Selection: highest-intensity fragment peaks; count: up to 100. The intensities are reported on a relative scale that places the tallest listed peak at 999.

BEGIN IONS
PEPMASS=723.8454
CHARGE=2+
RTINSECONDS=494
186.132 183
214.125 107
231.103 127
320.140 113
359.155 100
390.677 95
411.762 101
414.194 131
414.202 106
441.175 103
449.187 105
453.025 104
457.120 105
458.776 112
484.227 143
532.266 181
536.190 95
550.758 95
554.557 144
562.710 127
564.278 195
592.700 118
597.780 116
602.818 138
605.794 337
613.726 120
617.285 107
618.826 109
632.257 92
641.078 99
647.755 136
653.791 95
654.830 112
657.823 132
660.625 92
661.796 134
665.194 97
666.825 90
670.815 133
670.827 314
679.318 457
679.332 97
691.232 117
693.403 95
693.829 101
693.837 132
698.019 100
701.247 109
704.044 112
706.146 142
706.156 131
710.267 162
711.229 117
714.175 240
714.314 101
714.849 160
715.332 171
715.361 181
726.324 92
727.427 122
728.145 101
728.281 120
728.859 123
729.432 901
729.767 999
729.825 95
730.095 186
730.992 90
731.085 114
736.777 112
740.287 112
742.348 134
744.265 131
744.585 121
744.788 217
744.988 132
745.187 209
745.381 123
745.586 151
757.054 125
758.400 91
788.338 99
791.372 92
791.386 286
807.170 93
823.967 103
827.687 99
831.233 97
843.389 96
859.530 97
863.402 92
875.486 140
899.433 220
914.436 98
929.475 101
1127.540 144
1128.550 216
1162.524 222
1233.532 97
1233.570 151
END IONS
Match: NVAENQSRVETEA
Reliability: firm, 99%
Other candidates: none
Formula: C57H95N19O25
Bond coverage: 9 of 12
Protein match: Peptidyl-prolyl cis-trans isomerase FKBP4 (Fkbp4, P30416)
Species: Mus musculus
Interpreted peaks:
320.140: y3
414.194: internal VAEN
414.202: b4
449.187: y4
564.278: b10++
605.794: b11-H2O++
617.285: y11++
657.823: y12-H2O++
666.825: y12++
670.815: b12-NH3++
679.318: b12++
714.849: p-H2O++
715.332: p-NH3++
791.386: y7
899.433: b8
1127.540: b10
1162.524: y10
1233.570: y11

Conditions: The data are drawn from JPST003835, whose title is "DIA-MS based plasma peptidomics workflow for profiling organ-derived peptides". The biological source of the sample is Mus musculus. Sample details: material: liver; extract: endogenous peptide extract. Peptides analyzed as is, no protease digest. Acquisition instrument: timsTOF HT.